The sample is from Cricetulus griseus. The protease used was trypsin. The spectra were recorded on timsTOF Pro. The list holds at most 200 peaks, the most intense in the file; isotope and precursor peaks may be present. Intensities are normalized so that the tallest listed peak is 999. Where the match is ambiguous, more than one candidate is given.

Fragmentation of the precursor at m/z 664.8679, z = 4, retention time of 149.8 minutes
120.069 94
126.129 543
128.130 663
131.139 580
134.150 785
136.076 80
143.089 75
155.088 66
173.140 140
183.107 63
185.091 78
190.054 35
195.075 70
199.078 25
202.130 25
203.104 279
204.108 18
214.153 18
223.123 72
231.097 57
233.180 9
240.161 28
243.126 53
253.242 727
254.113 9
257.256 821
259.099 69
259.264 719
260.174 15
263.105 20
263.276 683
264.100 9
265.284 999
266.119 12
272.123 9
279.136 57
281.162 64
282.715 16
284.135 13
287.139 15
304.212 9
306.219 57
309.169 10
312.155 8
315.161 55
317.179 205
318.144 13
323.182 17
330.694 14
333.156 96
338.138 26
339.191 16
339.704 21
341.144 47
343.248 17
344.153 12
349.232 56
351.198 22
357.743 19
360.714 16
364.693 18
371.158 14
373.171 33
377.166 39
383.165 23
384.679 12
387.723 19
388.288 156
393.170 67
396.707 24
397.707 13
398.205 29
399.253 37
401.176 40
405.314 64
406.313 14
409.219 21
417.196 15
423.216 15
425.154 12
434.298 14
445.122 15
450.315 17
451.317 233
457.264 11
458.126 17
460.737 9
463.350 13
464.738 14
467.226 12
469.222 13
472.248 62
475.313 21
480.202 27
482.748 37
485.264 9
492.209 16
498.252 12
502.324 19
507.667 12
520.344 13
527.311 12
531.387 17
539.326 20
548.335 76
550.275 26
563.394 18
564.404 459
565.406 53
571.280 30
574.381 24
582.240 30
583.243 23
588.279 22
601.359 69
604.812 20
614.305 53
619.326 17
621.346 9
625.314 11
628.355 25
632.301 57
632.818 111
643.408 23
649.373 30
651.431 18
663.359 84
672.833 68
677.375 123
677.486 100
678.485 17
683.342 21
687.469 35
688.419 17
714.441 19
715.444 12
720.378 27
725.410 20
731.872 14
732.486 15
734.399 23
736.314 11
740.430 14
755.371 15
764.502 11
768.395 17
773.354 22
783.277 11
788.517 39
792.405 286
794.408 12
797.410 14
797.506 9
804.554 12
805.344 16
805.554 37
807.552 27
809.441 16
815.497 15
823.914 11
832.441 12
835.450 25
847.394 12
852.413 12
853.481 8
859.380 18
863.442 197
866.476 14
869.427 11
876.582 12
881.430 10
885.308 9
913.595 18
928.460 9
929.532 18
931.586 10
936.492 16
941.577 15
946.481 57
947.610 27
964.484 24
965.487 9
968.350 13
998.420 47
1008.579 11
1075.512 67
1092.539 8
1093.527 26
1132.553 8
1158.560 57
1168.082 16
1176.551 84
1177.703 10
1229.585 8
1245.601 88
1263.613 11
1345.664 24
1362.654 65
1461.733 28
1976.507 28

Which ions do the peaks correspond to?
126.129 reporter ion, 128.130 reporter ion, 131.139 reporter ion, 134.150 reporter ion, 254.113 int(EAA-H2O), 272.123 int(EAA), 339.191 b3++, 373.171 int(TEAA), 396.707 b4++, 417.196 int(ETSV), 423.216 b5-H2O++, 434.298 y1-NH3+, 451.317 y1+, 482.748 b6++, 564.404 y2+, 565.406 y2+ isotope, 632.301 b9-H2O++, 649.373 a3+, 663.359 int(DK[TMTpro]D), 677.375 b3+, 677.486 y3+, 678.485 y3+ isotope, 688.419 y10++, 731.872 b11-NH3++, 734.399 int(DK[TMTpro]DA), 788.517 y4-NH3+, 792.405 b4+, 805.554 y4+, 835.450 a5+, 863.442 b5+, 876.582 y5+, 936.492 a6+, 946.481 b6-H2O+, 947.610 y6+, 964.484 b6+, 965.487 b6+ isotope, 1075.512 b7-H2O+, 1093.527 b7+, 1176.551 b8-H2O+, 1177.703 y8+, 1263.613 b9-H2O+, 1362.654 b10-H2O+, 1461.733 b11-H2O+

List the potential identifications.
  [Acetyl]-SDK[TMTpro]DATETSVVTEAAQILK[TMTpro], 99%